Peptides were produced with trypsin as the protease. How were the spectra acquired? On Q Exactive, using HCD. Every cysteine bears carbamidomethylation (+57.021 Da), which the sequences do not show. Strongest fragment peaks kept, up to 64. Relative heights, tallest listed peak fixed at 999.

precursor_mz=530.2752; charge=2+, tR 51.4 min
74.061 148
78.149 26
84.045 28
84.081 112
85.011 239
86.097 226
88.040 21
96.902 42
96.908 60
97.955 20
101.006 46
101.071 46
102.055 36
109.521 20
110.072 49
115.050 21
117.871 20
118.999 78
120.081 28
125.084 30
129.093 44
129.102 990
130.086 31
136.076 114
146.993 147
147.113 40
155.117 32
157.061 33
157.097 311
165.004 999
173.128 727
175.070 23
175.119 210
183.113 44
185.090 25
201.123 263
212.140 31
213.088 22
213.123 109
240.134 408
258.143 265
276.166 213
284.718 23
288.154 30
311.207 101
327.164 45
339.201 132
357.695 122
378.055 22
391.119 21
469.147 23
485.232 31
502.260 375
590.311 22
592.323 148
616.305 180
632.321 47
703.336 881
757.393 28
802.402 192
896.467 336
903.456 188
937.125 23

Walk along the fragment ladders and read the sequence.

At charge 2+, a precursor m/z of 530.2752 gives a neutral mass of 1058.536 Da.

Stepping through the y ions from the C-terminus, beginning from water plus a proton (19.018):
y1 175.119: +156.101 = R
y2 276.166: +101.047 = T
y4 502.260: +226.094 = a gap that fits E + P (order open)
y5 616.305: +114.045 = N
y6 703.336: +87.031 = S
y7 802.402: +99.066 = V
y8 903.456: +101.054 = T
The whole peptide (MH+) lies 156.09 above the last y ion, matching a gap that fits R, or G + V (order open)

Start at 1.007 (a proton) and follow the b series from the N-terminus:
b 157.097: +156.090 = a gap that fits R, or G + V (order open)
b 258.143: +101.046 = T

Reading, N- to C-terminus: (156.090 Da)TVSN(226.094 Da)TR (unresolved stretches are given as masses).

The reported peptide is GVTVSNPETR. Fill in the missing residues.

156.090: GV, 156.090 by calculation
226.094: PE, 226.095 by calculation
The peptide's calculated mass is 1058.536 Da.

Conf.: 0.99
Ions assigned:
m/z 129.102: a2
m/z 703.336: y6
m/z 173.128: internal VT-CO
m/z 240.134: b3-H2O
m/z 502.260: y4
m/z 157.097: b2
m/z 258.143: b3
m/z 201.123: internal VT
m/z 276.166: y2
m/z 175.119: y1
m/z 802.402: y7
m/z 903.456: y8
m/z 616.305: y5
m/z 74.061: immonium T
m/z 339.201: b4-H2O
m/z 183.113: internal VT-H2O
m/z 102.055: immonium E
m/z 485.232: y4-NH3
m/z 288.154: internal TVS
m/z 84.045: immonium E-H2O